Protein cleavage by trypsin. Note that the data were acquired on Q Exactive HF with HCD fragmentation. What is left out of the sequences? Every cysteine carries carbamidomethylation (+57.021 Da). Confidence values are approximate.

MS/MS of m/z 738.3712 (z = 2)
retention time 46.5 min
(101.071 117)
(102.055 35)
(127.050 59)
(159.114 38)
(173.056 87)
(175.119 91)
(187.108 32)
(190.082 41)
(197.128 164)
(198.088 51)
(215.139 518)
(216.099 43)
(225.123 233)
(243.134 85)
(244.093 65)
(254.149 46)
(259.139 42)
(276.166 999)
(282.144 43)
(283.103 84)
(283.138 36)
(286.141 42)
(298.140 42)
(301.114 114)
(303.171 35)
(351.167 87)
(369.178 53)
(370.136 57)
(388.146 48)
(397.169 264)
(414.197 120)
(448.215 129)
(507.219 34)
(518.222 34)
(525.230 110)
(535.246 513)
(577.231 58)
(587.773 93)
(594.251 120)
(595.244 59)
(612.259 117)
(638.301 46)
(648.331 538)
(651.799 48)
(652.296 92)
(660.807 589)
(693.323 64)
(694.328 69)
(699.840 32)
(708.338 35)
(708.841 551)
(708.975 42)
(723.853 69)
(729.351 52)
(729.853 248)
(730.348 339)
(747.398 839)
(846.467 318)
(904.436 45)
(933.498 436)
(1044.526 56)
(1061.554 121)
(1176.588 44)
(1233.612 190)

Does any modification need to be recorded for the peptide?
The answer is no.

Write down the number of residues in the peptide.
14 amino acid residues.

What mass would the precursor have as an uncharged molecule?
Subtract 1.00728 from the m/z and multiply the result by 2: 1474.728 Da.

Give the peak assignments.
175.12  y1 +R
276.17  y2 +T
448.22  y4 +GD
535.25  y5 +S
648.33  y6 +I
747.40  y7 +V
846.47  y8 +V
933.50  y9 +S
1061.55  y10 +Q
1176.59  y11 +D
1233.61  y12 +G
243.13  b2 +EL
259.14  y2-NH3
518.22  y5-NH3
1044.53  y10-NH3
225.12  b2-H2O
282.14  b3-H2O
397.17  b4-H2O
525.23  b5-H2O
612.26  b6-H2O
102.06  a1
215.14  a2
729.85  p-NH3^2+
159.11  int(SV-CO)
173.06  int(GD)
187.11  int(SV)
198.09  int(QS-H2O)
216.10  int(QS)
244.09  int(DQ)
286.14  int(LGD)
301.11  int(GDQ)
388.15  int(GDQS)
414.20  int(LGDQ)
101.07  Q immonium
730.35  p-NH3^2+ isotope

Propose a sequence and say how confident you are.
ELGDQSVVISGDTR
Confidence: 99%

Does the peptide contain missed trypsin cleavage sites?
No site was missed.

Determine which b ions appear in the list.
b2.

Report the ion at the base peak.
Ion: y2. m/z: 276.166. Corresponds to the last 2 residues (TR), charge 1+.